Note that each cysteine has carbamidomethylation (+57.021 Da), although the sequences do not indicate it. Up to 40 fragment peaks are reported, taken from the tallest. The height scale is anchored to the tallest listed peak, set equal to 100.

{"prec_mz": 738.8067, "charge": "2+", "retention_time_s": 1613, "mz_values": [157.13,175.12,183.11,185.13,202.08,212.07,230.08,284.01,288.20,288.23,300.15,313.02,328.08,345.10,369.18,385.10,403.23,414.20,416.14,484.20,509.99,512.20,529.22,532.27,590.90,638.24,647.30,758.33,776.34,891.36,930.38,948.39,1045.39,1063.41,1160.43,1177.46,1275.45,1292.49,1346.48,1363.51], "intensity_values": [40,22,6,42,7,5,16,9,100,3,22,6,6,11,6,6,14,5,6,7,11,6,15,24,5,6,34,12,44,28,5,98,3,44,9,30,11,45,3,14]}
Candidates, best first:
* LADNDGDEDEDIR, probability 99%
Modifications: none | Formula: C57H89N17O29 | Explained intensity: 90% | Bonds covered: 12 of 12 | Protein match: Neuroligin-3 (NLGN3, Q9NZ94) | Position in protein: 183-195 | Observed mass: 1475.599 Da | Residues whose order the peaks leave open: none
Peak annotations: y1 at 175.12 | y2 at 288.20 | y3 at 403.23 | y4 at 532.27 | y5 at 647.30 | y6 at 776.34 | y7 at 891.36 | y8 at 948.39 | y9 at 1063.41 | y10 at 1177.46 | y11 at 1292.49 | y12 at 1363.51 | b2 at 185.13 | b3 at 300.15 | b4 at 414.20 | b5 at 529.22 | y6-H2O at 758.33 | y8-H2O at 930.38 | y10-NH3 at 1160.43 | y11-NH3 at 1275.45 | b5-NH3 at 512.20 | a2 at 157.13 | internal-DN-CO at 202.08 | internal-DN at 230.08 | internal-DND at 345.10 | internal-ADND at 416.14

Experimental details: Organism(s): Homo sapiens. Fragmentation method: HCD.